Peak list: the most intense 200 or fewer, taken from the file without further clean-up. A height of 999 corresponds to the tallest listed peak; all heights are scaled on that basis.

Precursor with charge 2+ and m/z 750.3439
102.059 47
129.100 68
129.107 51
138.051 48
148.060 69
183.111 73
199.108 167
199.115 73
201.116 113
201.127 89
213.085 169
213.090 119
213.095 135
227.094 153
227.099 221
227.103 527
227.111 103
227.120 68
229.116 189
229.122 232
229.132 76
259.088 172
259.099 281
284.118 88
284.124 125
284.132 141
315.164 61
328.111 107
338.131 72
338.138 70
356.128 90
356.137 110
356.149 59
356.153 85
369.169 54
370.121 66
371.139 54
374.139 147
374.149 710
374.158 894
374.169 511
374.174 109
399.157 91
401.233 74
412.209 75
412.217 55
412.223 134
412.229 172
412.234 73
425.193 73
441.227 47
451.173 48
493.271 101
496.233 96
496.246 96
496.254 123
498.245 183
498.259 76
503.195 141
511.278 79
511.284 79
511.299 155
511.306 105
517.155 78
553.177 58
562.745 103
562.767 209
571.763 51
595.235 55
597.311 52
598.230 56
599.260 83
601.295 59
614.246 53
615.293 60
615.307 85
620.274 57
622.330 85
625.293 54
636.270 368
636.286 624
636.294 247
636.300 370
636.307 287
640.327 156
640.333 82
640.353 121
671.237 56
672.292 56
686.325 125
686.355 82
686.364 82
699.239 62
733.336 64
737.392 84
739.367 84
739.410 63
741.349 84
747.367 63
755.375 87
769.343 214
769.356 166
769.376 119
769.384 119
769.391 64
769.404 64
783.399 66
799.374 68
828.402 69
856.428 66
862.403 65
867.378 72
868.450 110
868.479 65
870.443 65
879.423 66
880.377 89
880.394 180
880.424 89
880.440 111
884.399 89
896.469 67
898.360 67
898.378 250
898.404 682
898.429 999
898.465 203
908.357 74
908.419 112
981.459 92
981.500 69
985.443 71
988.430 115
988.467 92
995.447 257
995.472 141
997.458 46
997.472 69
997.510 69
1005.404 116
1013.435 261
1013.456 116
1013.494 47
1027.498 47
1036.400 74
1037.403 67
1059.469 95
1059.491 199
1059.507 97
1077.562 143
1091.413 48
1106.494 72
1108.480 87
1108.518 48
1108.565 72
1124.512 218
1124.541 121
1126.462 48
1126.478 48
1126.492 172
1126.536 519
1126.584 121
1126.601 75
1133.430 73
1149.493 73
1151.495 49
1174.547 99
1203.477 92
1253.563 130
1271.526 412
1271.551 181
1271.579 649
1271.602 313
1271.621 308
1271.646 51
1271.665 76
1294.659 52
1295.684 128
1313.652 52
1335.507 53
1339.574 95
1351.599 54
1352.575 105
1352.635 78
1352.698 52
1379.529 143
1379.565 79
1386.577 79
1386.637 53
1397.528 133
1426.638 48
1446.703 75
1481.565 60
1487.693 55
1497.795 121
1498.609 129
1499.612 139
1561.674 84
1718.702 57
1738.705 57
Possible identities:
- IDPDAKVEEEPEE | 99%
Calculated mass: 1498.6675 Da
Mass error: +3.8 ppm
Explained intensity: 19%
Protein's organism: Homo sapiens
Order taken from the database: P11-E12
Peak labels:
- y_1, 148.060
- y_3, 374.158
- y_4, 503.195
- y_8, 988.430
- y_9, 1059.491
- y_10, 1174.547
- y_11, 1271.551
- y_11(2+), 636.286
- y_12, 1386.577
- b_2, 229.116
- b_6, 640.327
- b_7, 739.410
- b_8, 868.450
- b_9, 997.472
- b_10, 1126.536
- b_12, 1352.575
- y_2-H2O, 259.088
- y_3-H2O, 356.153
- y_5-H2O, 614.246
- y_11-H2O, 1253.563
- b_6-H2O, 622.330
- b_10-H2O, 1108.480
- a_2, 201.127
- prec-H2O(2+), 741.349
- internal-PDA, 284.124
- internal-DAK, 315.164
- internal-DPD, 328.111
- internal-EEP-H2O, 338.131
- internal-EEP, 356.149
- internal-DPDA, 399.157
- internal-PDAK, 412.217
- internal-PDAKV, 511.284

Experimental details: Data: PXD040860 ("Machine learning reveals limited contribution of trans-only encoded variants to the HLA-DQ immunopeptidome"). The biological material was derived from Homo sapiens. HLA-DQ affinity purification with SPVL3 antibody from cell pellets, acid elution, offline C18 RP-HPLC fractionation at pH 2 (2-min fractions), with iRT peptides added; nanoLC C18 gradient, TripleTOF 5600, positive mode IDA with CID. A protease was not used on the sample before the peptides were measured. The instrument in this experiment was TripleTOF 5600.